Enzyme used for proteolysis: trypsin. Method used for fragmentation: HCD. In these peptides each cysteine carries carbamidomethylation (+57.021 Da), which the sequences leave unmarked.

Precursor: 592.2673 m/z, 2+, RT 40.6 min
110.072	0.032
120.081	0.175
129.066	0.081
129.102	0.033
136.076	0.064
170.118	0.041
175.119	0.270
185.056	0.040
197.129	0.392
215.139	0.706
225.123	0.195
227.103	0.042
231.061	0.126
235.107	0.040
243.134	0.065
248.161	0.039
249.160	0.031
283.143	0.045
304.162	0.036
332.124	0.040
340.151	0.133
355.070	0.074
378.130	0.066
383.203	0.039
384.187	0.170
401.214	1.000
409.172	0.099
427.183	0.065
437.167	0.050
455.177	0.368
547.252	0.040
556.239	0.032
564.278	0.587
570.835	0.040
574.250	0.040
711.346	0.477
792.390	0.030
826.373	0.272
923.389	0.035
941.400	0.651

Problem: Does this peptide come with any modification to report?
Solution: Yes - deamidation on N4.

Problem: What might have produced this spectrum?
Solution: EIDN[Deamidated]FYPER
Estimated confidence: near certain

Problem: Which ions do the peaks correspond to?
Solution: 120.081 -> imm F; 136.076 -> imm Y; 175.119 -> y1; 215.139 -> a2; 225.123 -> b2-H2O; 227.103 -> PE internal; 231.061 -> DN[Deamidated] internal; 243.134 -> b2; 304.162 -> y2; 340.151 -> b3-H2O; 378.130 -> DN[Deamidated]F internal; 383.203 -> y3-H2O; 384.187 -> y3-NH3; 401.214 -> y3; 455.177 -> b4-H2O; 547.252 -> y4-NH3; 564.278 -> y4; 711.346 -> y5; 826.373 -> y6; 923.389 -> y7-H2O; 941.400 -> y7

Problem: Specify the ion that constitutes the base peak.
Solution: What appears at m/z 401.214 is y3, namely the last 3 residues (PER), charge 1+.

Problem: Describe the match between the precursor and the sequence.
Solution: Against the calculated m/z of 592.2669, the error is +0.6 ppm.

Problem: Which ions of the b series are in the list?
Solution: b2.

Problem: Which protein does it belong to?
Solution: Protein phosphatase Slingshot homolog 3 (SSH3, Q8TE77), residues 364 to 372.